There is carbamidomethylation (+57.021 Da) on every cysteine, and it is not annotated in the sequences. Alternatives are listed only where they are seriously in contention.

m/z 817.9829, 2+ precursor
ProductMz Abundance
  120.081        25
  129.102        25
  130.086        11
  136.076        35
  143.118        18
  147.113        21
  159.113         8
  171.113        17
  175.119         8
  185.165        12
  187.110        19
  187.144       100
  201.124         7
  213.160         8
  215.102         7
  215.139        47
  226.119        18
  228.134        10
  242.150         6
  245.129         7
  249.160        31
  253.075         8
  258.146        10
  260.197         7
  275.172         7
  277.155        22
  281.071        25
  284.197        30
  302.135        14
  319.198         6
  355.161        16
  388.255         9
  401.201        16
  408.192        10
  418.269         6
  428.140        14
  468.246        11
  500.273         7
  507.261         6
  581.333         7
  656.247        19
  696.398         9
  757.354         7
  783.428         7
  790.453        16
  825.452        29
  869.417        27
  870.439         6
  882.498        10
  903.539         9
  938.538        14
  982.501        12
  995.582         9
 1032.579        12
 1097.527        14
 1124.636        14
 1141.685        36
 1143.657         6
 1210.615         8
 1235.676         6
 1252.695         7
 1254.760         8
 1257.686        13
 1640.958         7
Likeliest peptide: GIIVQSVLPFYVATK
Conf.: almost certain
Formula: C79H127N17O20
Calculated mass: 1633.9443 Da
Precursor error: +4.2 ppm
Cleavages seen: 10 of 14
Source protein: 3-ketoacyl-CoA reductase (HSD17B12, A0A8V0ZBE0)
Species: Gallus gallus
Measured neutral mass: 1633.951 Da
Assigned peaks: F immonium (120.081), y1-H2O (129.102), y1-NH3 (130.086), Y immonium (136.076), a2 (143.118), y1 (147.113), b2 (171.113), b3 (284.197), y3 (319.198), int(PFY) (408.192), y4 (418.269), int(PFYV) (507.261), y5 (581.333), y7 (825.452), y8 (938.538), y10 (1124.636), y11-NH3 (1235.676), y11 (1252.695)

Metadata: The sample is from Gallus gallus. The study asks how gut bacteria of laying hens use myo-inositol, using anaerobic enrichment cultures from ileal and caecal digesta of three hens grown in minimal medium without myo-inositol, with unlabelled myo-inositol or with 13C-labelled myo-inositol. Cultures were sampled over a 36 h time course for metaproteomics with protein stable-isotope probing and 13C-NMR metabolomics. Sample details: material: enrichment culture cell pellet from caecal digesta; treatment: 13C-labelled myo-inositol, 1 mM; dose: 1 mM; time: 8 hour incubation; medium: anaerobic minimal medium, 39 °C. Digestion of the proteins employed trypsin. Peptides were fragmented with HCD and the spectra were recorded on Q Exactive HF.